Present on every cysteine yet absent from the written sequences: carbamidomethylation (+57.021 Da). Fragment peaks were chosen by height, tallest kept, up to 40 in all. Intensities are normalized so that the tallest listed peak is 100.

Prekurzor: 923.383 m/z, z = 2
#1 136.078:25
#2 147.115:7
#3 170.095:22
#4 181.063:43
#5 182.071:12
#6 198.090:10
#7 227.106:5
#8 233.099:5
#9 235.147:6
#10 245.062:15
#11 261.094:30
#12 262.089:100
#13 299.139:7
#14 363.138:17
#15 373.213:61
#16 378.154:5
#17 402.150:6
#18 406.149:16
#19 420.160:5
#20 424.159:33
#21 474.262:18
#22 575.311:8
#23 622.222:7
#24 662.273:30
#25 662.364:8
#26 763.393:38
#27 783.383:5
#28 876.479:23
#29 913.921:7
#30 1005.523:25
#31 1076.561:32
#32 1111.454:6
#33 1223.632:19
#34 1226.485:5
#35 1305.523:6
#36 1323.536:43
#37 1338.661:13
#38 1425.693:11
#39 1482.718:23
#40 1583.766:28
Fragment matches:
* 147.115 = y1
* 1111.454 = y10
* 1226.485 = y11
* 1323.536 = y12
* 662.273 = y12++
* 261.094 = b2
* 424.159 = b3
* 1305.523 = y12-H2O
* 406.149 = b3-H2O
* 233.099 = a2
* 136.078 = immonium Y
Proposed peptides:
  EMYVPN[+0.9840]GMADAETECK, high, 90%
Monoisotopic mass: 1844.7267 Da; Explained intensity: 26%; From protein: Glucosamine-6-phosphate deaminase (nagB, A0A2R7ZXV2); Residues: 91-106; Organism: Carnobacterium divergens; Neutral mass: 1844.751 Da

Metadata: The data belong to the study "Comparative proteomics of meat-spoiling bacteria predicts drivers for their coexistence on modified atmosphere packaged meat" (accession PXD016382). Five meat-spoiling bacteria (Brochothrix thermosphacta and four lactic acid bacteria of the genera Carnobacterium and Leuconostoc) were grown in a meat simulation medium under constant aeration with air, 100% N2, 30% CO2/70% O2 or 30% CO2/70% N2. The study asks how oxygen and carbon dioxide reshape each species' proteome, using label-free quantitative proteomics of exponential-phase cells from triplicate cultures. The sample: material: bacterial cells; medium: meat simulation medium; time: exponential growth phase. The peptides result from digestion with trypsin. Instrument used: Q Exactive HF-X. Fragmentation used: HCD.